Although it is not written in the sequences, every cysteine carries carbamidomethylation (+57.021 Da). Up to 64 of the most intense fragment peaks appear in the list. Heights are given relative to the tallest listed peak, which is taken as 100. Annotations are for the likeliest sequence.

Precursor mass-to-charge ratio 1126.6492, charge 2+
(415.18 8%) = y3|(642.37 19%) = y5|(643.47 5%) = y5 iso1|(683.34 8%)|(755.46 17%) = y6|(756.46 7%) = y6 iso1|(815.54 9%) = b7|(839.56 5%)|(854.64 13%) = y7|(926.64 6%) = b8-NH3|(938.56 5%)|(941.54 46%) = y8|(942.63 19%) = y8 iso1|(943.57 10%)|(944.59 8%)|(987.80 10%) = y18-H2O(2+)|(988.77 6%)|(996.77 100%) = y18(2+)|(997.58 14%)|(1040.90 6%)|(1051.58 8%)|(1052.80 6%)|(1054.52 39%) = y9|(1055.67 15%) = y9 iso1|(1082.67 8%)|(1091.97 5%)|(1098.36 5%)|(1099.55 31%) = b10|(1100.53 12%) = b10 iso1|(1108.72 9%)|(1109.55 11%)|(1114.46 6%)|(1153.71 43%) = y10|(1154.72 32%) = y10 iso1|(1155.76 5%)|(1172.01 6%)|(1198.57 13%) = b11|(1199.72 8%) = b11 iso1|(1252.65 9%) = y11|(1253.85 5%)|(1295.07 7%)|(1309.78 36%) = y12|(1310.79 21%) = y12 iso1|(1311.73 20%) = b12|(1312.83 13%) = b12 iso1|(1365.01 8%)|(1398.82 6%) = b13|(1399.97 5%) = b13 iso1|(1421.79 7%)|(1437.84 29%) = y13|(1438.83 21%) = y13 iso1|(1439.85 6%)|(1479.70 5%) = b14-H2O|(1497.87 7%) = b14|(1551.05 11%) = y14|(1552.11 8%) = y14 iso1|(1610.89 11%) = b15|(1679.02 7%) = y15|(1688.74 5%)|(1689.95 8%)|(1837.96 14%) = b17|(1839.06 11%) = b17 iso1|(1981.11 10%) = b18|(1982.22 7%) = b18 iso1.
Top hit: FLPSEQIQGVVISVINLE(me)PR (prob. 0.90)
Modified residues: methylation on E18 | Chemical formula: C103H170N26O30 | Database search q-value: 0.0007 | From protein: Cartilage intermediate layer protein 1 (CILP, O75339) | Taxon: Homo sapiens | Precursor neutral mass: 2251.284 Da | Order taken from the database: F1-L2, P3-E5, N16-L17, P19-R20

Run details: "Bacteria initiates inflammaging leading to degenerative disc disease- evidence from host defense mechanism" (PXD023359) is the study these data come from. This sample is of Homo sapiens origin. Conditions of this sample: clinical group: herniated disc. The proteins underwent trypsin digestion. Spectra from LTQ Orbitrap Velos, fragmentation method CID. Fragment masses are of low resolution, good to about 0.5 m/z.